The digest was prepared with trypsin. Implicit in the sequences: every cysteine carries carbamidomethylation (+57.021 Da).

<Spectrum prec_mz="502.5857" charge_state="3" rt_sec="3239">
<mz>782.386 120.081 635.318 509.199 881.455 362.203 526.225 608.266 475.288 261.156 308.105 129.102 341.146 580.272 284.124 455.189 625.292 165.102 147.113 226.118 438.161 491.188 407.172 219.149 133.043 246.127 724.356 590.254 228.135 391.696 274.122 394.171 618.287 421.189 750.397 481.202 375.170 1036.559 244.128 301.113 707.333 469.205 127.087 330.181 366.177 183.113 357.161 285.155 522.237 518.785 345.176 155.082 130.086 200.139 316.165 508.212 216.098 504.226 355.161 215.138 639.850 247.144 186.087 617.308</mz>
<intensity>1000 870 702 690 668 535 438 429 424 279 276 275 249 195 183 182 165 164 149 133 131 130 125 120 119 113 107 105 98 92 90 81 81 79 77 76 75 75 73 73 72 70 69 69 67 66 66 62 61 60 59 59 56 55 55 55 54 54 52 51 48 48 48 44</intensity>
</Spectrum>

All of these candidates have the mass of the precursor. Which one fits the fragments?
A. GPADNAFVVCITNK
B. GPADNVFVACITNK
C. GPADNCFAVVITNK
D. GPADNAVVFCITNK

D

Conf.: confident, 99%
What each peak is: 120.08 = F immonium, 127.09 = a2, 129.10 = y1-H2O, 130.09 = y1-NH3, 133.04 = C(cam) immonium, 147.11 = y1, 155.08 = b2, 186.09 = internal-NA, 215.14 = internal-IT, 216.10 = internal-TN, 219.15 = internal-VF-CO, 226.12 = b3, 244.13 = y2-NH3, 246.13 = internal-CI-CO, 247.14 = internal-VF, 261.16 = y2, 274.12 = internal-CI, 284.12 = internal-PAD, 285.16 = internal-NAV, 301.11 = internal-ADN, 308.11 = internal-FC, 341.15 = b4, 345.18 = y3-NH3, 357.16 = internal-CIT-H2O, 362.20 = y3, 375.17 = internal-CIT, 391.70 = y6++, 407.17 = internal-VFC, 421.19 = internal-FCI, 438.16 = b5-NH3, 455.19 = b5, 469.21 = internal-PADNA, 475.29 = y4, 508.21 = b6-H2O, 509.20 = b6-NH3, 522.24 = internal-FCIT, 526.23 = b6, 608.27 = b7-NH3, 617.31 = y5-H2O, 618.29 = y5-NH3, 625.29 = b7, 635.32 = y5, 707.33 = b8-NH3, 724.36 = b8, 782.39 = y6, 881.46 = y7